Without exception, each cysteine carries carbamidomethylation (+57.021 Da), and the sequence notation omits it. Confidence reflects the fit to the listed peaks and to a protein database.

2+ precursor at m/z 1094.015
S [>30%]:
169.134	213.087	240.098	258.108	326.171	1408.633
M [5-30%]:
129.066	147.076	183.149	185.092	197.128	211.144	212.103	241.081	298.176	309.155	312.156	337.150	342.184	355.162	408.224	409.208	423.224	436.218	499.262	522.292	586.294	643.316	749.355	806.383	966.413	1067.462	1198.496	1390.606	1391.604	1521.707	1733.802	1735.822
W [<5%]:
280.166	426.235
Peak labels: 499.262 -> y4, 586.294 -> y5 +S, 643.316 -> y6 +G, 806.383 -> y7 +Y, 966.413 -> y8 +C, 1067.462 -> y9 +T, 1198.496 -> y10 +M, 1408.633 -> y12 +PI, 1521.707 -> y13 +I, 1733.802 -> y15 +PD, 258.108 -> b2 +EQ, 355.162 -> b3 +P, 1391.604 -> y12-NH3, 240.098 -> b2-H2O, 241.081 -> b2-NH3, 337.150 -> b3-H2O, 436.218 -> b4-H2O, 169.134 -> PV-CO internal, 183.149 -> IP-CO internal, 185.092 -> PD-CO internal, 197.128 -> PV internal, 211.144 -> IP internal, 213.087 -> PD internal, 312.156 -> VPD internal, 326.171 -> PDI internal, 342.184 -> PIM internal, 409.208 -> PVPD internal, 423.224 -> PDIP internal, 522.292 -> PVPDI internal
Likeliest peptide: EQPVPDIPIMTCYGSNTHK 0.99
Modified residues: only the fixed ones
Calculated mass: 2186.0136 Da
Bonds covered: 12 of 18
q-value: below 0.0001

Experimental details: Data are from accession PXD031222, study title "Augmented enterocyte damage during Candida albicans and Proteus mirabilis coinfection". The study's record names Candida albicans and Proteus mirabilis HI4320. Recorded for this sample: strain: HI4320; medium: KBM cell culture medium; treatment: none (unconditioned medium); time: 5 h. Protein digestion was performed with trypsin. Instrument: Q Exactive HF.